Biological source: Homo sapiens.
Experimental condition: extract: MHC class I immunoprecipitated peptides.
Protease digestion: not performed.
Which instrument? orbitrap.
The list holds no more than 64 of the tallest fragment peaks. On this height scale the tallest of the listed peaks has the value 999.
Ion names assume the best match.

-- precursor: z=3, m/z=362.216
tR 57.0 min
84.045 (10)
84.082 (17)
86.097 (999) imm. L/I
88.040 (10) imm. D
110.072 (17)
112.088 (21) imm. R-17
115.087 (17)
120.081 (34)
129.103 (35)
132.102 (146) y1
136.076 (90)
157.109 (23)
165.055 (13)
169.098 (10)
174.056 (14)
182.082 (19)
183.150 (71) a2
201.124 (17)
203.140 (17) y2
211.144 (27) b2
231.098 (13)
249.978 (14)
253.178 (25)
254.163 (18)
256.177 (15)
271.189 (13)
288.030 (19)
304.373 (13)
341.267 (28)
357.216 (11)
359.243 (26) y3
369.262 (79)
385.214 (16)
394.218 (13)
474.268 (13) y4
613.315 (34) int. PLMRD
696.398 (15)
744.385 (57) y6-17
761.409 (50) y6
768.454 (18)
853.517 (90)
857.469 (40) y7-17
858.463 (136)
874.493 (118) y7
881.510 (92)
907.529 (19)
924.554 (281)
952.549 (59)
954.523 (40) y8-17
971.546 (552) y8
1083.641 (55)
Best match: IPLMRDRAL
Match probability: 99%
Modified residues: none
Elemental formula: C47H85N15O12S
Theoretical neutral mass: 1083.6223 Da
Matched intensity: 62%
Protein: Mitotic deacetylase-associated SANT domain protein (MIDEAS, Q6PJG2)
Location: 733-741
Species: Homo sapiens
Neutral mass: 1083.626 Da